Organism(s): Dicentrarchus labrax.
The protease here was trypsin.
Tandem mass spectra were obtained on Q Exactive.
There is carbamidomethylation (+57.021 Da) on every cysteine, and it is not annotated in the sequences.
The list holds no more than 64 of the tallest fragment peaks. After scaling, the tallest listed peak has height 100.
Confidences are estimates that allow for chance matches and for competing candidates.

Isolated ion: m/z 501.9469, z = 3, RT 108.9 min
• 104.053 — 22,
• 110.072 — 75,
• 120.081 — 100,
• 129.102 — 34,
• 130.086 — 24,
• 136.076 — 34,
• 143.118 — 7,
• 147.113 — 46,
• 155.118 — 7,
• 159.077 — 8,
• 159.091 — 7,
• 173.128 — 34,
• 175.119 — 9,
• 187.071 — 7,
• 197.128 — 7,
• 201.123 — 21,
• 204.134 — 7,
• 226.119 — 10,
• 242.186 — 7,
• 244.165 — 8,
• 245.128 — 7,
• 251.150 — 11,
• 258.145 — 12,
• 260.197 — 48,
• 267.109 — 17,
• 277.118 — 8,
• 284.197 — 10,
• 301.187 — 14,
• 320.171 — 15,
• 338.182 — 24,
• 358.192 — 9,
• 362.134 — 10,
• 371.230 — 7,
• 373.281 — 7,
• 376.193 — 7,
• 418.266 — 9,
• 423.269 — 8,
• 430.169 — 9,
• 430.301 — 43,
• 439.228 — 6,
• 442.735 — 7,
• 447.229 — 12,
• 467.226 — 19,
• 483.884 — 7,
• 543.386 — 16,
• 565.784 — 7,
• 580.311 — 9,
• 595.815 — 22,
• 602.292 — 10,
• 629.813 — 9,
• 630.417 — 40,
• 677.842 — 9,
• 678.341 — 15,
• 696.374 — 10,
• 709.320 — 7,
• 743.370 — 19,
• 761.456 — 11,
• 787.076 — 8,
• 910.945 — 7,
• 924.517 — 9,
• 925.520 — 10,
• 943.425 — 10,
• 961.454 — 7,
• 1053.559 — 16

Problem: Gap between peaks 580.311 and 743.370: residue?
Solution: Observed difference: 163.059. Matching residue: tyrosine (Y). Residue mass: 163.063.

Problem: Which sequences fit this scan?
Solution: LSLHEYMSLGLLK (99%)

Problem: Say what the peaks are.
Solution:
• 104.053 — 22 immonium M,
• 110.072 — 75 immonium H,
• 120.081 — 100 ?,
• 129.102 — 34 y1-H2O,
• 130.086 — 24 y1-NH3,
• 136.076 — 34 immonium Y,
• 143.118 — 7 ?,
• 147.113 — 46 y1,
• 155.118 — 7 ?,
• 159.077 — 8 ?,
• 159.091 — 7 ?,
• 173.128 — 34 a2,
• 175.119 — 9 ?,
• 187.071 — 7 ?,
• 197.128 — 7 ?,
• 201.123 — 21 b2,
• 204.134 — 7 ?,
• 226.119 — 10 ?,
• 242.186 — 7 y2-H2O,
• 244.165 — 8 ?,
• 245.128 — 7 ?,
• 251.150 — 11 LH internal,
• 258.145 — 12 SLG internal,
• 260.197 — 48 y2,
• 267.109 — 17 HE internal,
• 277.118 — 8 ?,
• 284.197 — 10 LGL internal,
• 301.187 — 14 ?,
• 320.171 — 15 SLH-H2O internal,
• 338.182 — 24 SLH internal,
• 358.192 — 9 ?,
• 362.134 — 10 ?,
• 371.230 — 7 SLGL internal,
• 373.281 — 7 y3,
• 376.193 — 7 ?,
• 418.266 — 9 ?,
• 423.269 — 8 ?,
• 430.169 — 9 HEY internal,
• 430.301 — 43 y4,
• 439.228 — 6 ?,
• 442.735 — 7 ?,
• 447.229 — 12 ?,
• 467.226 — 19 SLHE internal,
• 483.884 — 7 ?,
• 543.386 — 16 y5,
• 565.784 — 7 ?,
• 580.311 — 9 b5,
• 595.815 — 22 y10²⁺,
• 602.292 — 10 ?,
• 629.813 — 9 ?,
• 630.417 — 40 y6,
• 677.842 — 9 ?,
• 678.341 — 15 ?,
• 696.374 — 10 ?,
• 709.320 — 7 ?,
• 743.370 — 19 b6,
• 761.456 — 11 y7,
• 787.076 — 8 ?,
• 910.945 — 7 ?,
• 924.517 — 9 y8,
• 925.520 — 10 y8 13C,
• 943.425 — 10 b8-H2O,
• 961.454 — 7 ?,
• 1053.559 — 16 y9